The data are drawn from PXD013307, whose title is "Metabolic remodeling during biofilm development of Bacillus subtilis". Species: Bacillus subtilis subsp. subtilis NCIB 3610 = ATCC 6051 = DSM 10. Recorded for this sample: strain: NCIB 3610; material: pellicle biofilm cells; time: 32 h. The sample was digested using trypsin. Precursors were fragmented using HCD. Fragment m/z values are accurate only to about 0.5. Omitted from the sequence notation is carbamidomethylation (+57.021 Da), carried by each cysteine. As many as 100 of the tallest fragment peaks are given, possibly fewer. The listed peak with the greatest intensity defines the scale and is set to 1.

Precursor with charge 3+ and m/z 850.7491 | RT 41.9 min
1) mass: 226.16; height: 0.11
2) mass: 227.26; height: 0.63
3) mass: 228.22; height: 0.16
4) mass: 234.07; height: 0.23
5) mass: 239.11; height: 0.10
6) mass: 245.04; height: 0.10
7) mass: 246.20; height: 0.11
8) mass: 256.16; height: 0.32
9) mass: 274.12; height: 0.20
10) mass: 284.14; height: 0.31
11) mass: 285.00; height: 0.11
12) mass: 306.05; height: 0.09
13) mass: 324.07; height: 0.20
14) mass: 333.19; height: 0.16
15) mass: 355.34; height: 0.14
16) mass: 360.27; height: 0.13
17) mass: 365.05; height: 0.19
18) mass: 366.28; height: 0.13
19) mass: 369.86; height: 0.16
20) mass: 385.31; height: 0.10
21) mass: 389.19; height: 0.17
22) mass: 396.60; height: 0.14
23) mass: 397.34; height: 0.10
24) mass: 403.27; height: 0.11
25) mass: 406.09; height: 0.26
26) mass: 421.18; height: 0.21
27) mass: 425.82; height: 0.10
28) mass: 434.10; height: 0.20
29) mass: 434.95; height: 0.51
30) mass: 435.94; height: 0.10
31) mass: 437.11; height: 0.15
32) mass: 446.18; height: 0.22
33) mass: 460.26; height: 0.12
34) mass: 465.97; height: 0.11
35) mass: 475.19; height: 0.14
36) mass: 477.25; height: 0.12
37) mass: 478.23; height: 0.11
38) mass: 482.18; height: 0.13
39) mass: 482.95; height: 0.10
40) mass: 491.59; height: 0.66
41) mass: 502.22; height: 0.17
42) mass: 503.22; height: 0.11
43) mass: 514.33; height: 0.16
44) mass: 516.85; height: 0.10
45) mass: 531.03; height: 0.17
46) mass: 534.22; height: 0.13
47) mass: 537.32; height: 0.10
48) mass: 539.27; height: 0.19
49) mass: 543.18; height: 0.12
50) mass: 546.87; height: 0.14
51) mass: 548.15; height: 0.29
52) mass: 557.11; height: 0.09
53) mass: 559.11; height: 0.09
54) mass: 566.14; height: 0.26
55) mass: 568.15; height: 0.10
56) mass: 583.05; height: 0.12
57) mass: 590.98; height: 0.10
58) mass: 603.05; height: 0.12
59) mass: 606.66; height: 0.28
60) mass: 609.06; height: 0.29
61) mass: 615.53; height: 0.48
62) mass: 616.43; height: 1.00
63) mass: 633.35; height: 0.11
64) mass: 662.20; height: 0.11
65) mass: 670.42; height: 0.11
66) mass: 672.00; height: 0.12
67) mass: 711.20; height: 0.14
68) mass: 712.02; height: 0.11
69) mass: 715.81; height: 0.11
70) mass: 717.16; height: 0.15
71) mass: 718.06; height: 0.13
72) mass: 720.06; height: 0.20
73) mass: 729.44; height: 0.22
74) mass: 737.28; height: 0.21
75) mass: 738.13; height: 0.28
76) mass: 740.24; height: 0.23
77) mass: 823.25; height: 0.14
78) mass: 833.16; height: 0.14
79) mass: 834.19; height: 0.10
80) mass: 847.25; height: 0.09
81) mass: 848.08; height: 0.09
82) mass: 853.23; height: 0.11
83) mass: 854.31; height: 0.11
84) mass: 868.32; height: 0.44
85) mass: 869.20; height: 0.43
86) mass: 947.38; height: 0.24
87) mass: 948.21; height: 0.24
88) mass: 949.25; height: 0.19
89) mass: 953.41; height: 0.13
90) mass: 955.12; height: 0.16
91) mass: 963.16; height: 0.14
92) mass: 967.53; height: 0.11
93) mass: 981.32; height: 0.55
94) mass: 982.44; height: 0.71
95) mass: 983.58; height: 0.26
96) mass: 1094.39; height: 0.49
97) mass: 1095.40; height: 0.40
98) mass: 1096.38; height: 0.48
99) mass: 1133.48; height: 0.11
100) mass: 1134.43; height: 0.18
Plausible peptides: {"KPAHTAMMLIPEPWTENTHMSK": 0.99}
Modifications: none; Elemental formula: C112H176N30O32S3; Calculated monoisotopic mass: 2549.2229 Da; Mass error: +1.0 ppm; Matched intensity: 24%; Bonds covered: 13 of 21; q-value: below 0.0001; Measured neutral mass: 2549.225 Da
Explained peaks:
- b2+, 226.16
- y2+, 234.07
- y3+, 365.05
- b4+, 434.10
- b8++, 434.95
- b9++, 491.59
- y4+, 502.22
- y5+, 603.05
- y6+, 717.16
- b7+, 737.28
- b8+, 868.32
- y8+, 947.38
- b9+, 981.32
- b10+, 1094.39
- b10+ M+1, 1095.40
- y9+, 1133.48